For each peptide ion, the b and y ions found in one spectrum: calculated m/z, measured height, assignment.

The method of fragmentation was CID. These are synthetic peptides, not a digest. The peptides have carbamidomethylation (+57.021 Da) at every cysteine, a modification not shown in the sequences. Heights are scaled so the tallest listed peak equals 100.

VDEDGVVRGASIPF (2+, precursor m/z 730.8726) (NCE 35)
215.103 -> 1 [b2]
263.139 -> 46 [y2]
344.145 -> 1 [b3]
374.211 -> 1 [y7++]
376.223 -> 3 [y3]
435.719 -> 1 [b8++]
459.172 -> 1 [b4]
463.255 -> 1 [y4]
464.230 -> 1 [b9++]
473.279 -> 1 [y9++]
516.194 -> 1 [b5]
534.292 -> 2 [y5]
543.265 -> 1 [b11++]
559.304 -> 1 [y11++]
591.314 -> 4 [y6]
599.807 -> 5 [b12++]
615.262 -> 2 [b6]
623.825 -> 1 [y12++]
648.333 -> 4 [b13++]
681.338 -> 1 [y13++]
714.330 -> 2 [b7]
747.415 -> 5 [y7]
846.483 -> 6 [y8]
870.432 -> 4 [b8]
927.453 -> 1 [b9]
945.552 -> 1 [y9]
998.490 -> 11 [b10]
1002.573 -> 2 [y10]
1085.522 -> 6 [b11]
1117.600 -> 1 [y11]
1198.606 -> 100 [b12]
1246.643 -> 1 [y12]
1295.659 -> 1 [b13]
1361.670 -> 1 [y13]

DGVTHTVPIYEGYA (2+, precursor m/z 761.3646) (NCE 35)
253.118 -> 3 [y2]
272.124 -> 1 [b3]
310.140 -> 3 [y3]
373.172 -> 2 [b4]
404.203 -> 2 [b8++]
439.182 -> 6 [y4]
510.231 -> 2 [b5]
542.277 -> 5 [b10++]
575.282 -> 3 [y10++]
602.246 -> 17 [y5]
606.798 -> 8 [b11++]
611.278 -> 4 [b6]
635.309 -> 38 [b12++]
675.340 -> 4 [y12++]
703.851 -> 7 [y13++]
710.347 -> 43 [b7]
715.330 -> 7 [y6]
716.841 -> 100 [b13++]
807.400 -> 1 [b8]
812.383 -> 37 [y7]
911.451 -> 1 [y8]
920.484 -> 17 [b9]
1012.499 -> 2 [y9]
1083.547 -> 17 [b10]
1149.557 -> 1 [y10]
1212.589 -> 12 [b11]
1250.605 -> 2 [y11]
1269.611 -> 15 [b12]
1349.674 -> 1 [y12]
1406.695 -> 1 [y13]

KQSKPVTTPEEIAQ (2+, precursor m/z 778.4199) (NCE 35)
218.114 -> 1 [y2]
257.161 -> 1 [b2]
331.198 -> 1 [y3]
344.193 -> 2 [b3]
385.232 -> 1 [b7++]
460.240 -> 1 [y4]
472.288 -> 10 [b4]
484.282 -> 1 [b9++]
548.803 -> 1 [b10++]
589.283 -> 3 [y5]
606.827 -> 1 [y11++]
613.325 -> 9 [b11++]
650.343 -> 4 [y12++]
668.409 -> 13 [b6]
669.867 -> 57 [b12++]
686.336 -> 34 [y6]
705.385 -> 100 [b13++]
714.372 -> 20 [y13++]
769.457 -> 25 [b7]
787.383 -> 2 [y7]
870.504 -> 37 [b8]
888.431 -> 6 [y8]
967.557 -> 1 [b9]
987.499 -> 1 [y9]
1084.552 -> 23 [y10]
1096.600 -> 4 [b10]
1212.647 -> 2 [y11]
1225.642 -> 7 [b11]
1299.679 -> 5 [y12]
1338.726 -> 8 [b12]
1409.763 -> 7 [b13]
1427.738 -> 1 [y13]

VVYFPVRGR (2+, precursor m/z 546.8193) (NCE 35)
175.119 -> 11 [y1]
199.144 -> 18 [b2]
232.140 -> 8 [y2]
244.159 -> 1 [y4++]
292.685 -> 27 [y5++]
362.207 -> 34 [b3]
366.219 -> 32 [y6++]
388.242 -> 7 [y3]
431.253 -> 11 [b7++]
447.751 -> 100 [y7++]
459.763 -> 3 [b8++]
487.310 -> 6 [y4]
497.285 -> 33 [y8++]
509.276 -> 10 [b4]
584.363 -> 68 [y5]
606.329 -> 1 [b5]
705.397 -> 2 [b6]
731.431 -> 24 [y6]
861.498 -> 14 [b7]
894.494 -> 25 [y7]
918.520 -> 11 [b8]
993.563 -> 1 [y8]

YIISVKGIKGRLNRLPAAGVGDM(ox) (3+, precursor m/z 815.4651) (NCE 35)
277.155 -> 12 [b2]
281.080 -> 2 [y2]
338.102 -> 2 [y3]
381.231 -> 1 [b7++]
390.239 -> 3 [b3]
437.170 -> 1 [y4]
477.271 -> 3 [b4]
494.192 -> 3 [y5]
530.332 -> 4 [b10++]
565.229 -> 2 [y6]
576.339 -> 4 [b5]
608.382 -> 4 [b11++]
615.319 -> 1 [y12++]
636.266 -> 2 [y7]
664.924 -> 9 [b12++]
693.370 -> 5 [y13++]
704.434 -> 7 [b6]
721.880 -> 24 [y14++]
721.946 -> 24 [b13++]
733.319 -> 18 [y8]
785.928 -> 11 [y15++]
799.996 -> 8 [b14++]
842.470 -> 14 [y16++]
846.403 -> 4 [y9]
856.538 -> 13 [b15++]
870.981 -> 99 [y17++]
874.540 -> 4 [b8]
905.065 -> 3 [b16++]
935.028 -> 74 [y18++]
940.583 -> 9 [b17++]
976.102 -> 14 [b18++]
984.562 -> 28 [y19++]
1002.504 -> 60 [y10]
1002.635 -> 60 [b9]
1004.613 -> 7 [b19++]
1028.078 -> 46 [y20++]
1054.147 -> 24 [b20++]
1059.656 -> 14 [b10]
1082.657 -> 17 [b21++]
1084.620 -> 100 [y21++]
1116.547 -> 3 [y11]
1140.171 -> 36 [b22++]
1141.162 -> 13 [y22++]
1215.757 -> 1 [b11]
1229.631 -> 2 [y12]
1328.841 -> 1 [b12]
1385.732 -> 2 [y13]
1442.753 -> 1 [y14]
1442.884 -> 1 [b13]

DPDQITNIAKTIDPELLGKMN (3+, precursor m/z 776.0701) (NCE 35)
225.112 -> 1 [y4++]
264.101 -> 5 [y2]
328.114 -> 4 [b3]
392.196 -> 6 [y3]
402.718 -> 1 [y7++]
449.218 -> 45 [y4]
451.244 -> 40 [y8++]
456.173 -> 11 [b4]
508.758 -> 9 [y9++]
548.785 -> 6 [b10++]
562.302 -> 27 [y5]
565.300 -> 2 [y10++]
569.257 -> 23 [b5]
599.309 -> 45 [b11++]
615.824 -> 3 [y11++]
655.851 -> 27 [b12++]
670.304 -> 7 [b6]
675.386 -> 21 [y6]
679.871 -> 11 [y12++]
713.365 -> 100 [b13++]
715.390 -> 18 [y13++]
761.891 -> 5 [b14++]
784.347 -> 3 [b7]
804.428 -> 8 [y7]
826.412 -> 19 [b15++]
828.953 -> 10 [y15++]
879.477 -> 56 [y16++]
882.954 -> 47 [b16++]
897.431 -> 17 [b8]
901.481 -> 92 [y8]
936.019 -> 37 [y17++]
939.496 -> 86 [b17++]
968.468 -> 42 [b9]
1016.508 -> 85 [y9]
1032.055 -> 41 [b19++]
1057.562 -> 15 [y19++]
1096.563 -> 7 [b10]
1097.575 -> 69 [b20++]
1129.592 -> 3 [y10]
1197.611 -> 12 [b11]
1230.640 -> 3 [y11]
1310.695 -> 17 [b12]
1358.735 -> 1 [y12]
1425.722 -> 24 [b13]
1429.772 -> 1 [y13]
1651.817 -> 1 [b15]
1764.901 -> 1 [b16]

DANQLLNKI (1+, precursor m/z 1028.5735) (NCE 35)
374.240 -> 8 [y3]
429.173 -> 20 [b4]
487.324 -> 20 [y4]
542.257 -> 95 [b5]
600.408 -> 31 [y5]
655.341 -> 83 [b6]
728.466 -> 17 [y6]
769.384 -> 35 [b7]
842.509 -> 17 [y7]
897.479 -> 58 [b8]
913.547 -> 100 [y8]

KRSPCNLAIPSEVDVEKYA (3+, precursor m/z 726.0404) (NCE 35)
235.148 -> 1 [b4++]
253.118 -> 7 [y2]
285.203 -> 2 [b2]
305.166 -> 1 [y5++]
315.163 -> 1 [b5++]
372.185 -> 3 [b6++]
372.235 -> 3 [b3]
381.213 -> 5 [y3]
412.213 -> 3 [y7++]
428.727 -> 12 [b7++]
464.245 -> 40 [b8++]
469.288 -> 6 [b4]
476.735 -> 4 [y8++]
510.256 -> 8 [y4]
520.787 -> 100 [b9++]
568.777 -> 93 [y10++]
569.313 -> 93 [b10++]
609.324 -> 14 [y5]
612.830 -> 7 [b11++]
625.319 -> 21 [y11++]
629.319 -> 3 [b5]
677.351 -> 9 [b12++]
717.380 -> 23 [y13++]
726.885 -> 1 [b13++]
743.362 -> 5 [b6]
774.401 -> 2 [y14++]
784.398 -> 20 [b14++]
823.420 -> 8 [y7]
833.933 -> 14 [b15++]
854.417 -> 1 [y15++]
856.446 -> 7 [b7]
898.454 -> 36 [b16++]
902.943 -> 4 [y16++]
927.483 -> 15 [b8]
946.459 -> 3 [y17++]
952.462 -> 4 [y8]
962.501 -> 74 [b17++]
1024.510 -> 12 [y18++]
1039.494 -> 7 [y9]
1040.567 -> 61 [b9]
1136.547 -> 98 [y10]
1137.620 -> 59 [b10]
1224.652 -> 1 [b11]
1249.631 -> 9 [y11]
1320.668 -> 4 [y12]
1353.694 -> 1 [b12]
1433.752 -> 1 [y13]
1452.763 -> 1 [b13]
1547.795 -> 1 [y14]
1567.790 -> 1 [b14]

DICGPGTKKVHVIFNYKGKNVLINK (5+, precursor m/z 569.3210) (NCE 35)
229.118 -> 56 [b2]
244.166 -> 8 [y4++]
261.156 -> 8 [y2]
276.848 -> 2 [y7+++]
295.855 -> 4 [y8+++]
319.832 -> 2 [b9+++]
338.554 -> 2 [y9+++]
350.721 -> 4 [y6++]
374.240 -> 21 [y3]
389.149 -> 34 [b3]
398.541 -> 10 [b11+++]
414.769 -> 13 [y7++]
415.197 -> 13 [b8++]
430.922 -> 8 [y11+++]
443.279 -> 30 [y8++]
446.170 -> 7 [b4]
469.259 -> 16 [b13+++]
479.245 -> 8 [b9++]
487.324 -> 34 [y4]
507.327 -> 20 [y9++]
517.640 -> 26 [y13+++]
518.282 -> 19 [b14+++]
528.779 -> 23 [b10++]
543.223 -> 36 [b5]
550.663 -> 39 [y14+++]
556.296 -> 44 [b15+++]
586.392 -> 29 [y5]
588.859 -> 41 [y10++]
596.349 -> 48 [y15+++]
597.308 -> 15 [b11++]
600.245 -> 93 [b6]
610.650 -> 29 [b16+++]
629.372 -> 28 [y16+++]
645.880 -> 69 [y11++]
646.843 -> 55 [b12++]
653.349 -> 100 [b17+++]
672.070 -> 30 [y17+++]
672.356 -> 30 [b18+++]
700.435 -> 26 [y6]
701.292 -> 15 [b7]
703.385 -> 25 [b13++]
714.768 -> 27 [y18+++]
715.054 -> 27 [b19+++]
719.414 -> 99 [y12++]
748.451 -> 28 [y19+++]
753.069 -> 7 [b20+++]
767.458 -> 43 [y20+++]
775.956 -> 27 [y13++]
776.919 -> 4 [b14++]
786.091 -> 38 [b21+++]
799.809 -> 33 [y21+++]
818.816 -> 2 [y22+++]
823.786 -> 42 [b22+++]
825.490 -> 28 [y14++]
828.530 -> 8 [y7]
829.387 -> 17 [b8]
833.940 -> 7 [b15++]
861.481 -> 7 [b23+++]
885.552 -> 15 [y8]
894.020 -> 7 [y15++]
899.495 -> 2 [b24+++]
915.472 -> 5 [b16++]
943.554 -> 1 [y16++]
957.482 -> 5 [b9]
979.519 -> 1 [b17++]
1007.602 -> 3 [y17++]
1008.030 -> 1 [b18++]
1013.647 -> 1 [y9]
1056.551 -> 2 [b10]
1071.649 -> 1 [y18++]
1150.684 -> 1 [y20++]
1290.753 -> 1 [y11]
1292.678 -> 1 [b12]
1405.762 -> 1 [b13]